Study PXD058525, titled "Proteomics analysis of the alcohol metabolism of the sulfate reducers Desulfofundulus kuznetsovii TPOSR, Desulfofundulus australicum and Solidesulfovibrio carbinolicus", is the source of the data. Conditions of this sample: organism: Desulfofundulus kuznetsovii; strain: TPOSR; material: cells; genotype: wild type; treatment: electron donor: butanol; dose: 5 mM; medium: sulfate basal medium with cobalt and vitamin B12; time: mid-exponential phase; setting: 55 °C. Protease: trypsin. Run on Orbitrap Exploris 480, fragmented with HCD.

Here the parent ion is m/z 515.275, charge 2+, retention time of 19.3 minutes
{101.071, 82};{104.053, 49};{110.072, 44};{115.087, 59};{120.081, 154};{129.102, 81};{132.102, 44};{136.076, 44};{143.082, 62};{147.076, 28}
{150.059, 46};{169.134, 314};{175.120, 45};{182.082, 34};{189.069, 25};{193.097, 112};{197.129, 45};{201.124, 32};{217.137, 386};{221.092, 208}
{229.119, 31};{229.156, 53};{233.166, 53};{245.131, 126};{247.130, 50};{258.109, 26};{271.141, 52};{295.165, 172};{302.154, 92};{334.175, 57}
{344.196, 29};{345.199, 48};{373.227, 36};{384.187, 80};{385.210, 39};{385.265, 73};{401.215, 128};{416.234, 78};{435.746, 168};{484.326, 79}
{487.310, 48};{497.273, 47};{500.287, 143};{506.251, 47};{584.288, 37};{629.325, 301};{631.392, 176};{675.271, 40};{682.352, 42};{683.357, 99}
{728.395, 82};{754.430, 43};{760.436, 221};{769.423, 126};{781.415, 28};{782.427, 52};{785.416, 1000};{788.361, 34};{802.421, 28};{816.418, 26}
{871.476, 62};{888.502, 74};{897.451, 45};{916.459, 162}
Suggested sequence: LMGVEVPER (99%)
PTMs: none
Monoisotopic mass: 1028.5325 Da
Backbone bonds with an ion: 7 of 8
Identified fragments: [(104.05, "imm M"), (169.13, "internal-VP-CO"), (175.12, "y1+"), (189.07, "internal-MG"), (197.13, "internal-VP"), (201.12, "internal-VE-CO"), (217.14, "a2+"), (229.12, "internal-VE"), (245.13, "b2+"), (302.15, "b3+"), (373.23, "a4+"), (384.19, "y3-NH3+"), (385.21, "internal-GVEV"), (401.22, "b4+"), (500.29, "y4+"), (629.33, "b6+"), (728.40, "y6+"), (785.42, "y7+"), (916.46, "y8+")]